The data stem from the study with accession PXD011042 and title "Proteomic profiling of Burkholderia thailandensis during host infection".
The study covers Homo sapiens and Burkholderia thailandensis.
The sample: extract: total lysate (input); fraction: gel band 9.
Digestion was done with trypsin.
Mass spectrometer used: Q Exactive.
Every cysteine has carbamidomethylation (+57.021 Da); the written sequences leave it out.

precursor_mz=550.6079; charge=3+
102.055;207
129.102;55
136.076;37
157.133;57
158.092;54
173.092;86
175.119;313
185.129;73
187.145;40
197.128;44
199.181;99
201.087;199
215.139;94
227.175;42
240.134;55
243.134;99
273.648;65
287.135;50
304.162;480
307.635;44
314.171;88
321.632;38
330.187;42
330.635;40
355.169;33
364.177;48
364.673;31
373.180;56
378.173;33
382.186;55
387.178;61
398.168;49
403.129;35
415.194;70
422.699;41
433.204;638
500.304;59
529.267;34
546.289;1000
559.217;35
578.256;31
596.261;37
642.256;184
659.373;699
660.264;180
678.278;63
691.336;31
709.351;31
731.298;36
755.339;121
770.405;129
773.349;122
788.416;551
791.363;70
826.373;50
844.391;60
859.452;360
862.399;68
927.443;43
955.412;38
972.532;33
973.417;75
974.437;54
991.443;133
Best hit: EKM[Oxidation]DGTLAELLEER
Chance of being right: 99%
Modified residues: oxidation on M3
Formula: C68H116N18O27S
Share of listed intensity explained: 84%
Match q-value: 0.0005
Organism: Burkholderia thailandensis
Order not fixed by the main ion series: E1-T6
Interpreted peaks:
ion	m/z
y1	175.12
y2	304.16
y3	433.20
y4	546.29
y4++	273.65
y5	659.37
y5++	330.19
y6	788.42
y7	859.45
y8	972.53
b6	678.28
b7	791.36
b8	862.40
b9	991.44
y1-NH3	158.09
y2-NH3	287.14
y3-H2O	415.19
y4-NH3	529.27
y6-H2O	770.41
b2-H2O	240.13
b5-H2O	559.22
b6-H2O	660.26
b6-H2O++	330.64
b7-H2O	773.35
b7-H2O++	387.18
b8-H2O	844.39
b8-H2O++	422.70
b9-CH4SO	927.44
a1	102.06
LA-CO internal	157.13
AE-CO internal	173.09
LA internal	185.13
TL-CO internal	187.15
TL-H2O internal	197.13
LL-CO internal	199.18
AE internal	201.09
TL internal	215.14
LL internal	227.18
EL internal	243.13
LAE internal	314.17